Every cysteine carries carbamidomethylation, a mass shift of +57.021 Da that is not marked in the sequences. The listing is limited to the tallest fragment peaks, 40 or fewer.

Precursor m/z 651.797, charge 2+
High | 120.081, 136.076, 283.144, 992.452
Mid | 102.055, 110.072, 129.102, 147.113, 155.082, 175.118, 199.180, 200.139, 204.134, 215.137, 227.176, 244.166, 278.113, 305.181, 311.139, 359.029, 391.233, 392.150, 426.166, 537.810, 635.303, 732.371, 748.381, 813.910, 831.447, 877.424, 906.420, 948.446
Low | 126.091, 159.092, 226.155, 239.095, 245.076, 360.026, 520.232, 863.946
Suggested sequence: YFDEISQDTGK [near certain]
Molecular formula: C57H83N13O22 | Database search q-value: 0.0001 | Organism: Homo sapiens | Order not fixed by the main ion series: Y1-F2, S6-D8
Annotation: 102.055 -> immonium E | 120.081 -> immonium F | 129.102 -> y1-H2O | 136.076 -> immonium Y | 147.113 -> y1 | 204.134 -> y2 | 245.076 -> internal DE | 283.144 -> a2 | 305.181 -> y3 | 311.139 -> b2 | 426.166 -> b3 | 635.303 -> y6 | 748.381 -> y7 | 877.424 -> y8 | 992.452 -> y9

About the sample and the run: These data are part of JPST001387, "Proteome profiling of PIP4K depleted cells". Biological source: Homo sapiens. Sample conditions: strain: U2OS; material: cells. Protease used: trypsin. For these measurements the instrument was Q Exactive.